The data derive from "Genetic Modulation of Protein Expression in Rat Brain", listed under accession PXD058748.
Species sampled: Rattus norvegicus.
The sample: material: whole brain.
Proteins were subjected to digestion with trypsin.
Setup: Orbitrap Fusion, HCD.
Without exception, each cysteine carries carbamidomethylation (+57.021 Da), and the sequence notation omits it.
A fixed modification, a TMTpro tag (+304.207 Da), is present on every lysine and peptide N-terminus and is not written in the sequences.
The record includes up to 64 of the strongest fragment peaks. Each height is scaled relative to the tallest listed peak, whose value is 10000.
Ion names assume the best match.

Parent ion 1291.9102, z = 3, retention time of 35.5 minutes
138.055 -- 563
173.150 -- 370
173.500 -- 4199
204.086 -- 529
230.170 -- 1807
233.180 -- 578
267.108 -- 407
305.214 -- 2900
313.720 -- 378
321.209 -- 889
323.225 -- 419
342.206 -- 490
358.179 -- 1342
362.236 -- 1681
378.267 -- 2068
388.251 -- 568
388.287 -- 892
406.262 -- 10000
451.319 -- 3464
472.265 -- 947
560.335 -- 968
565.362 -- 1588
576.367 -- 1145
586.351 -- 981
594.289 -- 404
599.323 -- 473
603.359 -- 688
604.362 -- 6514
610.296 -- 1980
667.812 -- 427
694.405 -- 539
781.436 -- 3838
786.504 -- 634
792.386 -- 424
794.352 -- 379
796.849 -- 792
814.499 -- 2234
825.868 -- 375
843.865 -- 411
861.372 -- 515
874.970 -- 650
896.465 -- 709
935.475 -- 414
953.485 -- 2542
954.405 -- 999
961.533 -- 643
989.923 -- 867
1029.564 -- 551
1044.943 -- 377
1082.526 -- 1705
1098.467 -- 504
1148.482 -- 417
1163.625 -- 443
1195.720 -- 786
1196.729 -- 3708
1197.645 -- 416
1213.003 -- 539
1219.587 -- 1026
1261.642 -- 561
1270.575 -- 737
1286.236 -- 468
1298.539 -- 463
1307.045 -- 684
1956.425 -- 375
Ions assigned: 267.108 -> int(HE), 305.214 -> whole tag, 358.179 -> int(PLM[Oxidation]), 378.267 -> a1, 406.262 -> b1, 451.319 -> y1, 565.362 -> y2, 576.367 -> a3, 586.351 -> b3-H2O, 604.362 -> b3, 610.296 -> y8 2+, 667.812 -> y9 2+, 694.405 -> y3, 781.436 -> y4, 786.504 -> a5, 796.849 -> y11 2+, 814.499 -> b5, 861.372 -> y12 2+, 896.465 -> y5, 935.475 -> y6-H2O, 953.485 -> y6, 954.405 -> y14 2+, 961.533 -> b6, 989.923 -> y15 2+, 1082.526 -> y7, 1148.482 -> y18 2+, 1197.645 -> b9-CH4SO, 1213.003 -> y19 2+, 1219.587 -> y8, 1261.642 -> b9, 1270.575 -> prec-CH4SO 3+, 1286.236 -> prec-NH3 3+, 1298.539 -> y21-NH3 2+, 1307.045 -> y21 2+
Top candidate: TPTPLM[Oxidation]ANDSTETSEAGEEEEDHEGDSENK (confidence 99%)
Modified residues: oxidation on M6
Elemental formula: C144[13C]14H247N37[15N]4O69S
Calculated monoisotopic mass: 3872.7151 Da
From protein: Vesicle amine transport 1-like (Vat1l, M0R3N4)
Protein positions: 381-410
Observed mass: 3872.709 Da
Stretches of unproven order: P2-T3, P4-L5, A7-D9, S10-T11, T13-E15, G17-E18